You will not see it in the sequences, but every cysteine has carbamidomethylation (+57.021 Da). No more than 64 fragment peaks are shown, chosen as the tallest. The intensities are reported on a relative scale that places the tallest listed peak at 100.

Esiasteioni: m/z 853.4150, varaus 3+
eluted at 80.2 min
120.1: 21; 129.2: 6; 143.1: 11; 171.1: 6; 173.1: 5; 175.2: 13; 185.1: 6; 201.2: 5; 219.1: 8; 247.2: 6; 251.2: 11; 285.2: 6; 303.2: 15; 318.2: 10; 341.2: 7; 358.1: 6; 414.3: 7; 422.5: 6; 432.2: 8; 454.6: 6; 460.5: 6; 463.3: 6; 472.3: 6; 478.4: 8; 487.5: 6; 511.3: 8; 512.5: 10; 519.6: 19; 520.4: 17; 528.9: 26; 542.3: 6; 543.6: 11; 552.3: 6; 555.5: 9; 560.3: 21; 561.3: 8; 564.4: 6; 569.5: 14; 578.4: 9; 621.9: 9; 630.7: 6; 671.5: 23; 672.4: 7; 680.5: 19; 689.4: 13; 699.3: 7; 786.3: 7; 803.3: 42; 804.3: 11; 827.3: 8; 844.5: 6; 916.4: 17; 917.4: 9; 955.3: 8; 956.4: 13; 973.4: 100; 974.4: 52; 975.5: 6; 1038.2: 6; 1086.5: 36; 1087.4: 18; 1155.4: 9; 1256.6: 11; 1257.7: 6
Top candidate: [Acetyl]-IHSGDM[Oxidation]QQTVFGILGINEQEQR
Reliability: low
Alternative assignments: nothing close
Measured neutral mass: 2557.223 Da
Identified fragments: immonium F = 120.1; y1 = 175.2; b4^2 = 219.1; y2-H2O = 285.2; y2 = 303.2; y3 = 432.2; b9^2 = 528.9; y4-H2O = 542.3; b5 = 552.3; y4 = 560.3; y4 M+1 = 561.3; b10^2 = 578.4; b12-H2O^2 = 671.5; b12^2 = 680.5; y5 = 689.4; b6 = 699.3; y6-NH3 = 786.3; y6 = 803.3; y6 M+1 = 804.3; b7 = 827.3; y7 = 916.4; y7 M+1 = 917.4; b8 = 955.3; y8-NH3 = 956.4; y8 = 973.4; y8 M+1 = 974.4; y9 = 1086.5; y9 M+1 = 1087.4; b10 = 1155.4; y11 = 1256.6; y11 M+1 = 1257.7

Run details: The digest was prepared with trypsin. Mass spectrometer used: Orbitrap Fusion Lumos. Expect fragment mass errors of up to 0.5 m/z.